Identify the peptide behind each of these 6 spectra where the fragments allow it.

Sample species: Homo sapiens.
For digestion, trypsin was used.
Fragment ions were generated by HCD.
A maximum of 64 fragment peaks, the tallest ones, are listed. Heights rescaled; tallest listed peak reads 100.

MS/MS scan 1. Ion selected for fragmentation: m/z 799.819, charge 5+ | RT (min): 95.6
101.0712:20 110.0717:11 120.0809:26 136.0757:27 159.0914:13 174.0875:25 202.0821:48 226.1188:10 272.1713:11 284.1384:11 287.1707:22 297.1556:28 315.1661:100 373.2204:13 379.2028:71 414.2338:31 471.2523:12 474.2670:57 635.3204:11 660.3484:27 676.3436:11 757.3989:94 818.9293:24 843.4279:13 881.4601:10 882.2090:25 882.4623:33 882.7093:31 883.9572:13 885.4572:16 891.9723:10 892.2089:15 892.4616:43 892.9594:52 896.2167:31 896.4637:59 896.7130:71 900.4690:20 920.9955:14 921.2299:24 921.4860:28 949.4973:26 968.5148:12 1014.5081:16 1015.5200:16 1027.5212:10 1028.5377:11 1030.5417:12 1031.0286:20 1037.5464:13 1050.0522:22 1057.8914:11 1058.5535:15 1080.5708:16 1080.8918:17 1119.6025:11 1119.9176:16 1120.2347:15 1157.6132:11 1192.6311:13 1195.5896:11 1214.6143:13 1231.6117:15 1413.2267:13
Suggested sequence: NSLVGPAWQTGLHHLAGPVYIFAITHSLEQPWTTPR
Conf.: 99%
Intensity explained: 60%
Annotation:
101.0712 20 imm. Q
110.0717 11 imm. H
120.0809 26 imm. F
136.0757 27 imm. Y
159.0914 13 imm. W
174.0875 25 a2
202.0821 48 b2
226.1188 10 internal QP
272.1713 11 y2
284.1384 11 internal PW
287.1707 22 a3
297.1556 28 b3-18
315.1661 100 b3
373.2204 13 y3
379.2028 71 y6^2
414.2338 31 b4
471.2523 12 b5
474.2670 57 y4
635.3204 11 none
660.3484 27 y5
676.3436 11 y11^2
757.3989 94 y6
818.9293 24 y14^2
843.4279 13 none
881.4601 10 none
882.2090 25 none
882.4623 33 none
882.7093 31 none
883.9572 13 y15-17^2
885.4572 16 y7
891.9723 10 none
892.2089 15 none
892.4616 43 y15^2
892.9594 52 y15^2 13C
896.2167 31 none
896.4637 59 none
896.7130 71 none
900.4690 20 none
920.9955 14 none
921.2299 24 none
921.4860 28 none
949.4973 26 none
968.5148 12 b19^2
1014.5081 16 y8
1015.5200 16 y8 13C
1027.5212 10 none
1028.5377 11 none
1030.5417 12 y17^2
1031.0286 20 none
1037.5464 13 b29^3
1050.0522 22 b20^2
1057.8914 11 none
1058.5535 15 none
1080.5708 16 none
1080.8918 17 none
1119.6025 11 none
1119.9176 16 none
1120.2347 15 none
1157.6132 11 none
1192.6311 13 y21^2
1195.5896 11 none
1214.6143 13 y10
1231.6117 15 none
1413.2267 13 none

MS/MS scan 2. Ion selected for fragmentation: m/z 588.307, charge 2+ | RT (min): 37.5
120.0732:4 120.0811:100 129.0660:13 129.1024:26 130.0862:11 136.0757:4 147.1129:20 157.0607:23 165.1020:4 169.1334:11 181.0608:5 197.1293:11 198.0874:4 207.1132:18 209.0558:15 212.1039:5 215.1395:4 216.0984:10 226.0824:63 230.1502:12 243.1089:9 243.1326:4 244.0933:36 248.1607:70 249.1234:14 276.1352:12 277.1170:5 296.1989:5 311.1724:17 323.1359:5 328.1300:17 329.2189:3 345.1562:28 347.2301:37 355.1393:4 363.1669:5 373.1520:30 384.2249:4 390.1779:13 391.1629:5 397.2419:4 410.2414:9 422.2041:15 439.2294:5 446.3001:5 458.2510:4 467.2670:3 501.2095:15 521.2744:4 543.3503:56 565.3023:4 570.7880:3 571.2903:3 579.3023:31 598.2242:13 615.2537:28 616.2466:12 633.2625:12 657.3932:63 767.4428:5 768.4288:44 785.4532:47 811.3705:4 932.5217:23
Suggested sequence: (+43.01)-Q(+0.98)AFQNPVVTK
Conf.: 99%
Intensity explained: 79%
Annotation:
120.0732 4 none
120.0811 100 imm. F
129.0660 13 none
129.1024 26 y1-18
130.0862 11 y1-17
136.0757 4 none
147.1129 20 y1
157.0607 23 none
165.1020 4 none
169.1334 11 internal PV-28
181.0608 5 none
197.1293 11 internal PV
198.0874 4 none
207.1132 18 none
209.0558 15 none
212.1039 5 internal NP
215.1395 4 none
216.0984 10 a2
226.0824 63 b2-18
230.1502 12 y2-18
243.1089 9 internal QN
243.1326 4 none
244.0933 36 b2
248.1607 70 y2
249.1234 14 none
276.1352 12 internal FQ
277.1170 5 none
296.1989 5 internal PVV
311.1724 17 internal NPV
323.1359 5 none
328.1300 17 none
329.2189 3 y3-18
345.1562 28 none
347.2301 37 y3
355.1393 4 none
363.1669 5 a3
373.1520 30 b3-18
384.2249 4 y7-18^2
390.1779 13 internal FQN
391.1629 5 b3
397.2419 4 none
410.2414 9 internal NPVV
422.2041 15 none
439.2294 5 internal QNPV
446.3001 5 y4
458.2510 4 y8-17^2
467.2670 3 none
501.2095 15 b4-18
521.2744 4 none
543.3503 56 y5
565.3023 4 none
570.7880 3 none
571.2903 3 none
579.3023 31 prec-18^2
598.2242 13 none
615.2537 28 b5-18
616.2466 12 none
633.2625 12 b5
657.3932 63 y6
767.4428 5 y7-18
768.4288 44 y7-17
785.4532 47 y7
811.3705 4 b7-18
932.5217 23 y8

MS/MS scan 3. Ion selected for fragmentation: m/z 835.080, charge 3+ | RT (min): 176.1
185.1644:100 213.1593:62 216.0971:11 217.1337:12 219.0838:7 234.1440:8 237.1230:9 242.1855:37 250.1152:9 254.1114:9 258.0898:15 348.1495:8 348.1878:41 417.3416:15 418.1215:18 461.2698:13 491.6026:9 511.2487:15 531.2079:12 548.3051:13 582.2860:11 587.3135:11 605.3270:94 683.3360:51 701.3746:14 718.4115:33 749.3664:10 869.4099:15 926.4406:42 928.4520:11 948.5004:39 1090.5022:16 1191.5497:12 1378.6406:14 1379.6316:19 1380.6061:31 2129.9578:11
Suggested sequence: LKPFFEGMSQSSSQTEIGSLNSK at M+1
Conf.: 90%
Intensity explained: 37%
Annotation:
185.1644 100 none
213.1593 62 none
216.0971 11 internal SQ
217.1337 12 none
219.0838 7 none
234.1440 8 y2
237.1230 9 none
242.1855 37 b2
250.1152 9 none
254.1114 9 none
258.0898 15 none
348.1495 8 none
348.1878 41 y3
417.3416 15 none
418.1215 18 none
461.2698 13 y4
491.6026 9 none
511.2487 15 none
531.2079 12 none
548.3051 13 y5
582.2860 11 none
587.3135 11 y6-18
605.3270 94 y6
683.3360 51 none
701.3746 14 y7-17
718.4115 33 y7
749.3664 10 none
869.4099 15 none
926.4406 42 none
928.4520 11 none
948.5004 39 y9
1090.5022 16 none
1191.5497 12 none
1378.6406 14 none
1379.6316 19 none
1380.6061 31 none
2129.9578 11 none

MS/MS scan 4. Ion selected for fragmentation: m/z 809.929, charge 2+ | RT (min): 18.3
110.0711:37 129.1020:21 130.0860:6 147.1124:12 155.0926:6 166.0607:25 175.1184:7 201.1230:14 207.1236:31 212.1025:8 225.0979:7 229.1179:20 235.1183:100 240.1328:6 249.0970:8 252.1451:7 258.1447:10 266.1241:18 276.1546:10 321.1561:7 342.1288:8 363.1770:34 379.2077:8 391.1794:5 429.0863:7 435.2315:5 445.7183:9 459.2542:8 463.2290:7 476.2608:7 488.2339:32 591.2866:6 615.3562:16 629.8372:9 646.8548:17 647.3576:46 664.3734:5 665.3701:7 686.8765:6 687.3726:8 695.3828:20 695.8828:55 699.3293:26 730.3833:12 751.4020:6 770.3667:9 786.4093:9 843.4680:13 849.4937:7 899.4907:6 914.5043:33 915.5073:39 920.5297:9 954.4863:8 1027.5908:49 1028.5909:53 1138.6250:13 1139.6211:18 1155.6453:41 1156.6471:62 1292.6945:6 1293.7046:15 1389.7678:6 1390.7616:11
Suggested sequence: VEPHQLAIDRPSQK at M+1
Conf.: 80%
Other contenders: VEPHQ(+0.98)LAIDRPSQK [10%]
The extra dalton could be deamidation or an isotope peak.
Annotation for the leading candidate:
110.0711 37 imm. H
129.1020 21 y1-18
130.0860 6 y1-17
147.1124 12 y1
155.0926 6 none
166.0607 25 none
175.1184 7 none
201.1230 14 a2
207.1236 31 none
212.1025 8 none
225.0979 7 none
229.1179 20 b2
235.1183 100 none
240.1328 6 none
249.0970 8 none
252.1451 7 none
258.1447 10 y2-17
266.1241 18 none
276.1546 10 none
321.1561 7 none
342.1288 8 none
363.1770 34 internal PHQ
379.2077 8 internal HQL
391.1794 5 none
429.0863 7 none
435.2315 5 a4
445.7183 9 none
459.2542 8 y4
463.2290 7 b4
476.2608 7 internal PHQL
488.2339 32 none
591.2866 6 b5
615.3562 16 y5
629.8372 9 none
646.8548 17 y11^2
647.3576 46 y11^2 13C
664.3734 5 none
665.3701 7 none
686.8765 6 none
687.3726 8 none
695.3828 20 y12^2
695.8828 55 y12^2 13C
699.3293 26 none
730.3833 12 y6
751.4020 6 none
770.3667 9 none
786.4093 9 none
843.4680 13 y7
849.4937 7 none
899.4907 6 none
914.5043 33 y8
915.5073 39 y8 13C
920.5297 9 none
954.4863 8 none
1027.5908 49 y9
1028.5909 53 y9 13C
1138.6250 13 y10-17
1139.6211 18 y10-17 13C
1155.6453 41 y10
1156.6471 62 y10 13C
1292.6945 6 y11
1293.7046 15 y11 13C
1389.7678 6 y12
1390.7616 11 y12 13C

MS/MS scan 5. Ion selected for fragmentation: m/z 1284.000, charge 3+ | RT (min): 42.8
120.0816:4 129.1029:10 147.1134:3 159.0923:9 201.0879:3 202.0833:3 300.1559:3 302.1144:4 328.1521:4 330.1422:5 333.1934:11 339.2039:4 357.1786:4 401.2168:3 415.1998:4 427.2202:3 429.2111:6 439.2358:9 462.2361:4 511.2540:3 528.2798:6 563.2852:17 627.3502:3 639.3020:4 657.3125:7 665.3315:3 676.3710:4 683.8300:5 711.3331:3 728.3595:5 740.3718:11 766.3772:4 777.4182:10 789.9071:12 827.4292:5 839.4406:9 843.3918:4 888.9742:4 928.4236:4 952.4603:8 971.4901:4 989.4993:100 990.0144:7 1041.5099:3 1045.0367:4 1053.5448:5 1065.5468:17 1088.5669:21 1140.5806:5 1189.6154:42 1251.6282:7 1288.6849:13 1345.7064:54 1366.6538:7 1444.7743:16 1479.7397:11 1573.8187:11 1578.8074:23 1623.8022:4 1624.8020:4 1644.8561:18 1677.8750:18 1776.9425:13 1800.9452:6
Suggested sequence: KYFPETWIWDLVVVNSAGVAEVGVTVPDTITEWK at M+1
Conf.: 60%
Other contenders: KYFPETWIWDLVVVN(+0.98)SAGVAEVGVTVPDTITEWK [30%]
The extra dalton could be deamidation or an isotope peak.
Annotation for the leading candidate:
120.0816 4 imm. F
129.1029 10 y1-18
147.1134 3 y1
159.0923 9 imm. W
201.0879 3 internal AE
202.0833 3 internal NS
300.1559 3 internal VAE
302.1144 4 internal WD
328.1521 4 internal PET
330.1422 5 internal NSAG
333.1934 11 y2
339.2039 4 none
357.1786 4 internal GVAE
401.2168 3 internal TWI
415.1998 4 internal IWD
427.2202 3 internal PDTI
429.2111 6 none
439.2358 9 b3
462.2361 4 y3
511.2540 3 none
528.2798 6 none
563.2852 17 y4
627.3502 3 none
639.3020 4 none
657.3125 7 internal PDTITE
665.3315 3 b5
676.3710 4 y5
683.8300 5 b10^2
711.3331 3 none
728.3595 5 none
740.3718 11 b11^2
766.3772 4 b6
777.4182 10 y6
789.9071 12 b12^2
827.4292 5 none
839.4406 9 b13^2
843.3918 4 none
888.9742 4 b14^2
928.4236 4 none
952.4603 8 b7
971.4901 4 y8-18
989.4993 100 y8
990.0144 7 none
1041.5099 3 none
1045.0367 4 b18-17^2
1053.5448 5 b18^2
1065.5468 17 b8
1088.5669 21 y9
1140.5806 5 none
1189.6154 42 y10
1251.6282 7 b9
1288.6849 13 y11
1345.7064 54 y12
1366.6538 7 b10
1444.7743 16 y13
1479.7397 11 b11
1573.8187 11 y14
1578.8074 23 b12
1623.8022 4 none
1624.8020 4 none
1644.8561 18 y15
1677.8750 18 b13
1776.9425 13 b14
1800.9452 6 y17

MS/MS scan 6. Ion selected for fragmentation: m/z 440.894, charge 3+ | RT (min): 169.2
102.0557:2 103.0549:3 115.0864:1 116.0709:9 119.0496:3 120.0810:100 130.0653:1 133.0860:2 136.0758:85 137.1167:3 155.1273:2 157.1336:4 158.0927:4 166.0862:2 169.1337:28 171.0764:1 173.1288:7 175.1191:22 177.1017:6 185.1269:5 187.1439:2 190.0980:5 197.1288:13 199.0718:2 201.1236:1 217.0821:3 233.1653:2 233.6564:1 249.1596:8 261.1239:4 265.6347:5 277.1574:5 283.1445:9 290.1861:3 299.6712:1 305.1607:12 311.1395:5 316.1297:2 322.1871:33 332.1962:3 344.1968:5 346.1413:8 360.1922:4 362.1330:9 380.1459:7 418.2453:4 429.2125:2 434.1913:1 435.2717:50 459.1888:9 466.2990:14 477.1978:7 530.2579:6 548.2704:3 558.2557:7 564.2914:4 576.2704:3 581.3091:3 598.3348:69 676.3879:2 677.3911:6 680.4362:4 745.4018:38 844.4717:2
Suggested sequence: ESYPVFYLFR
Conf.: 99%
Intensity explained: 82%
Annotation:
102.0557 2 a1
103.0549 3 none
115.0864 1 none
116.0709 9 none
119.0496 3 none
120.0810 100 imm. F
130.0653 1 none
133.0860 2 none
136.0758 85 imm. Y
137.1167 3 none
155.1273 2 none
157.1336 4 none
158.0927 4 y1-17
166.0862 2 none
169.1337 28 internal PV-28
171.0764 1 none
173.1288 7 none
175.1191 22 y1
177.1017 6 none
185.1269 5 none
187.1439 2 none
190.0980 5 none
197.1288 13 internal PV
199.0718 2 b2-18
201.1236 1 none
217.0821 3 b2
233.1653 2 none
233.6564 1 none
249.1596 8 internal YL-28
261.1239 4 internal YP
265.6347 5 none
277.1574 5 internal YL
283.1445 9 internal FY-28
290.1861 3 none
299.6712 1 y4^2
305.1607 12 y2-17
311.1395 5 internal FY
316.1297 2 none
322.1871 33 y2
332.1962 3 none
344.1968 5 internal PVF
346.1413 8 none
360.1922 4 internal YPV
362.1330 9 b3-18
380.1459 7 b3
418.2453 4 y3-17
429.2125 2 none
434.1913 1 none
435.2717 50 y3
459.1888 9 b4-18
466.2990 14 none
477.1978 7 b4
530.2579 6 none
548.2704 3 a5
558.2557 7 b5-18
564.2914 4 none
576.2704 3 b5
581.3091 3 y4-17
598.3348 69 y4
676.3879 2 none
677.3911 6 none
680.4362 4 none
745.4018 38 y5
844.4717 2 y6